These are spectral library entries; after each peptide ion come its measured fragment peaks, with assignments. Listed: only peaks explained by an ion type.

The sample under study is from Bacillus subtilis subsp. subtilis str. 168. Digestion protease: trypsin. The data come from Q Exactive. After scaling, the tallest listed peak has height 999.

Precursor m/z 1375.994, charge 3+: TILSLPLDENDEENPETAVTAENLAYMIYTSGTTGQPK
mz[129.10] = 98 [y_1-H2O]
mz[147.11] = 135 [y_1]
mz[173.09] = 58 [int TA]
mz[187.14] = 260 [a_2]
mz[200.14] = 51 [int NL-CO]
mz[201.12] = 53 [int LS]
mz[215.14] = 400 [b_2]
mz[226.16] = 117 [y_2-H2O]
mz[227.10] = 54 [int PE]
mz[228.13] = 68 [int NL]
mz[244.17] = 892 [y_2]
mz[299.17] = 61 [int NLA]
mz[310.14] = 230 [int PET-H2O]
mz[326.17] = 52 [int PLD]
mz[328.15] = 88 [int PET]
mz[328.22] = 143 [b_3]
mz[354.21] = 52 [y_3-H2O]
mz[355.20] = 107 [y_3-NH3]
mz[372.22] = 82 [y_3]
mz[397.24] = 738 [b_4-H2O]
mz[415.26] = 335 [b_4]
mz[429.25] = 211 [y_4]
mz[455.21] = 74 [int PLDE]
mz[500.34] = 80 [a_5]
mz[510.33] = 501 [b_5-H2O]
mz[528.34] = 117 [b_5]
mz[530.29] = 167 [y_5]
mz[631.34] = 81 [y_6]
mz[684.28] = 57 [int PLDEND]
mz[688.37] = 435 [y_7]
mz[775.39] = 393 [y_8]
mz[876.44] = 601 [y_9]
mz[1039.51] = 999 [y_10]
mz[1152.59] = 676 [y_11]
mz[1283.63] = 480 [y_12]
mz[1446.70] = 773 [y_13]
mz[1517.74] = 336 [y_14]
mz[1583.72] = 346 [b_14]
mz[1630.79] = 114 [y_15]
mz[1744.84] = 103 [y_16]
mz[1873.90] = 68 [y_17]
Reliability: 99%

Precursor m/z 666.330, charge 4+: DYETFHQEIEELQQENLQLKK
mz[101.07] = 50 [imm Q]
mz[102.06] = 62 [imm E]
mz[110.07] = 43 [imm H]
mz[120.08] = 29 [imm F]
mz[129.10] = 71 [y_1-H2O]
mz[130.09] = 30 [y_1-NH3]
mz[136.08] = 202 [imm Y]
mz[147.11] = 67 [y_1]
mz[242.15] = 37 [int LQ]
mz[251.10] = 999 [a_2]
mz[259.09] = 31 [int EE]
mz[261.09] = 21 [b_2-H2O]
mz[275.21] = 44 [y_2]
mz[279.10] = 111 [b_2]
mz[285.14] = 23 [int FH]
mz[388.29] = 34 [y_3]
mz[516.35] = 22 [y_4]
mz[669.69] = 29 [y_16+++]
mz[743.48] = 51 [y_6]
mz[983.55] = 65 [y_8-NH3]
mz[1000.58] = 125 [y_8]
mz[1110.62] = 47 [y_9-H2O]
mz[1111.62] = 47 [y_9-NH3]
mz[1128.64] = 55 [y_9]
mz[1241.72] = 53 [y_10]
mz[1499.81] = 36 [y_12]
mz[2007.04] = 30 [y_16]
mz[2008.05] = 48 [y_16 isotope]
mz[2154.13] = 22 [y_17]
mz[2255.18] = 50 [y_18]
mz[2366.19] = 100 [y_19-H2O]
mz[2384.21] = 134 [y_19]
Reliability: 99%